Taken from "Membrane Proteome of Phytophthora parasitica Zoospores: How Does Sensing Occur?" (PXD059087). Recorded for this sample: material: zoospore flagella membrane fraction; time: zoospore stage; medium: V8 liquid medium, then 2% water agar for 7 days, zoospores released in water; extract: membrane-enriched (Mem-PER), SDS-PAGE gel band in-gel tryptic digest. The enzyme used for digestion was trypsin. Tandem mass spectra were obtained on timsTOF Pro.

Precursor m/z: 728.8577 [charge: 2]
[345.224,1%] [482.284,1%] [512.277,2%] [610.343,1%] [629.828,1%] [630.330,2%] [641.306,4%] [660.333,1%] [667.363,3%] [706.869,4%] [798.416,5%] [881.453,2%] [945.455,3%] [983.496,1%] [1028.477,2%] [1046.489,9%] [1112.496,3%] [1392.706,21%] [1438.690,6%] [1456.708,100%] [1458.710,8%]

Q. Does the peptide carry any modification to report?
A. Yes, the peptide carries cyclisation to pyroglutamate on the N-terminus and oxidation on M6.

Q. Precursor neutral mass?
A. 1455.701 Da, which is the difference m/z − 1.00728 multiplied by 2.

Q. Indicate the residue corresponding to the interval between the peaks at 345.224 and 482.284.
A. A gap of 137.060 fits histidine (H), residue mass 137.059.

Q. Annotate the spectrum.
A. 345.22 is y3; 482.28 is y4; 512.28 is b5; 610.34 is y5; 629.83 is y11^2; 641.31 is b6-H2O; 667.36 is y6; 798.42 is y7; 945.46 is y8; 1028.48 is y9-H2O; 1046.49 is y9; 1112.50 is b10; 1456.71 is precursor

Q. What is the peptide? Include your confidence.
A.
1. [-17.0265]-QSVITM[+15.9949]MGQHAVR	very high

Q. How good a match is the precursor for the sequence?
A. The m/z should be 728.8554 in theory, so the error is +3.2 ppm.

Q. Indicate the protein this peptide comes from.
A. V-type proton ATPase subunit G (AM587_10006518, W2G8G5), residues 90 to 102.